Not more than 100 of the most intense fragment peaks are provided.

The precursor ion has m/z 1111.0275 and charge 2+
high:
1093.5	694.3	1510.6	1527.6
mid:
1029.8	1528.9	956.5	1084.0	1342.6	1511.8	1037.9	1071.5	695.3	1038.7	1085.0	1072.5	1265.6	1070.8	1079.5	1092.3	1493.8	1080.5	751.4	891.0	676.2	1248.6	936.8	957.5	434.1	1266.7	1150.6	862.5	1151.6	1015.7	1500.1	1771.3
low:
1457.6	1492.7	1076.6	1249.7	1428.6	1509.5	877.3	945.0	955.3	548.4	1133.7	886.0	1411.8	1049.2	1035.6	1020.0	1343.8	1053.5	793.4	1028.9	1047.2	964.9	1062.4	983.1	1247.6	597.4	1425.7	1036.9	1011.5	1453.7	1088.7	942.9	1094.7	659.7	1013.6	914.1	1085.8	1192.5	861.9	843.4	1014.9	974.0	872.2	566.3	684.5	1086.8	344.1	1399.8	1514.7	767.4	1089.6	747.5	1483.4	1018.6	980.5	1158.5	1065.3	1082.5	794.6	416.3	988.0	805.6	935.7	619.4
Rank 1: no peptide assigned
Measured neutral mass: 2220.040 Da

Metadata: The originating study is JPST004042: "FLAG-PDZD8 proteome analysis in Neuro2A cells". Source species: Mus musculus. Peptides were generated by digestion with trypsin. What were the spectra measured on? LTQ Orbitrap. Fragment tolerance: 0.5 m/z.